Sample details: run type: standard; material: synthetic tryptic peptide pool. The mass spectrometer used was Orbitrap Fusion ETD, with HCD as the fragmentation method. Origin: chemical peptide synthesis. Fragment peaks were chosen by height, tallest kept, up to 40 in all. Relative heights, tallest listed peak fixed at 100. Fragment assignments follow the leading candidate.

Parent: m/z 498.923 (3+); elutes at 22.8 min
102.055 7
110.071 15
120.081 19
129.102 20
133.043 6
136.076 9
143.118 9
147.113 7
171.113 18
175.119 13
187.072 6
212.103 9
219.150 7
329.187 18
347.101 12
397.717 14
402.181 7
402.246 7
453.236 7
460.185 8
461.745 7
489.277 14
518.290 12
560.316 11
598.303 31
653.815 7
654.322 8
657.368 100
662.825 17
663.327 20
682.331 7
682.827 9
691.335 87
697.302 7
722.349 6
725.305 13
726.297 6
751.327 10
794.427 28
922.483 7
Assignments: imm E = 102.055 | imm H = 110.071 | imm C(cam) = 133.043 | a2 = 143.118 | b2 = 171.113 | y1 = 175.119 | internal GE = 187.072 | y7^2+ = 329.187 | internal GEC(cam) = 347.101 | y8^2+ = 397.717 | internal C(cam)LQ = 402.181 | y4 = 402.246 | y9-NH3^2+ = 453.236 | b4 = 460.185 | y9^2+ = 461.745 | y5 = 489.277 | y10^2+ = 518.290 | y6 = 560.316 | y11^2+ = 598.303 | y12-H2O^2+ = 653.815 | y12-H2O^2+ 13C = 654.322 | y7 = 657.368 | y12^2+ = 662.825 | y12^2+ 13C = 663.327 | y13-H2O^2+ = 682.331 | y13-NH3^2+ = 682.827 | y13^2+ = 691.335 | y8 = 794.427 | y9 = 922.483
Proposed sequence: LGEC(cam)LQHPASGAVR
Probability: 99%
PTMs: carbamidomethylation on C4 | Intensity explained: 82% | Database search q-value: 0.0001 | Neutral mass: 1493.747 Da | Order not shown by the fragments: G11-V13